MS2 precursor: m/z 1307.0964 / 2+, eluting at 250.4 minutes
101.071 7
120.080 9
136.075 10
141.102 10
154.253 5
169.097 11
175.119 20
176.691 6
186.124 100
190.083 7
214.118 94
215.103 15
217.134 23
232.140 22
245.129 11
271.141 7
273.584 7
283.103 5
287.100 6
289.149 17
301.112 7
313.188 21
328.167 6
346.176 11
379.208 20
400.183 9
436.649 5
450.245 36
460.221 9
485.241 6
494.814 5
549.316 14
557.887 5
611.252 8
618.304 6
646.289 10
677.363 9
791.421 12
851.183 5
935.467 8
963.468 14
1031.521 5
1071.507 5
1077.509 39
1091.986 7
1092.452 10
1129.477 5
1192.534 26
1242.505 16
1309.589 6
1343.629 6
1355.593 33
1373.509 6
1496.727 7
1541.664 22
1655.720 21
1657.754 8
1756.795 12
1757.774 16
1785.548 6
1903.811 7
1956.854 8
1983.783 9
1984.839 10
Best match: NVVDGQPFTNWYDNGS(fo)NQVAFGR
Est. probability: 0.85
Alternative assignments: none
PTMs: formylation on S16
Calculated mass: 2612.1680 Da
Share of listed intensity explained: 72%
Neutral mass: 2612.178 Da
Residues whose order the peaks leave open: N1-V2, D4-G5, Q6-P7, G15-S16
Explained peaks: a2 at 186.124 | b2 at 214.118 | y10 at 1077.509 | y4 at 450.245 | y12 at 1355.593 | y11 at 1192.534 | internal PF-CO at 217.134 | y13 at 1541.664 | y2 at 232.140 | b3 at 313.188 | y14 at 1655.720 | y1 at 175.119 | y3 at 379.208 | internal VD at 215.103 | y9 at 963.468 | y5 at 549.316 | y7 at 791.421 | y15 at 1756.795 | internal PF at 245.129 | internal PFT at 346.176 | immonium Y at 136.075 | immonium F at 120.080 | y6 at 677.363 | internal VDGQ at 400.183 | internal PFTN at 460.221 | internal DGQ at 301.112 | y16 at 1903.811 | immonium Q at 101.071 | internal PFT-H2O at 328.167 | b5 at 485.241 | internal DNG at 287.100

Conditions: Re-analysis of ten public label-free fecal metaproteomics datasets from healthy adults across several countries, aiming to define core and variable gut microbial functions and taxon contributions to metabolic pathways. Results are rank-based or averaged across datasets because preparation and analytical methods differ. Sample conditions: organism: human gut metagenome; material: feces; clinical group: healthy. The proteins underwent trypsin digestion. Which instrument and fragmentation? orbitrap and HCD.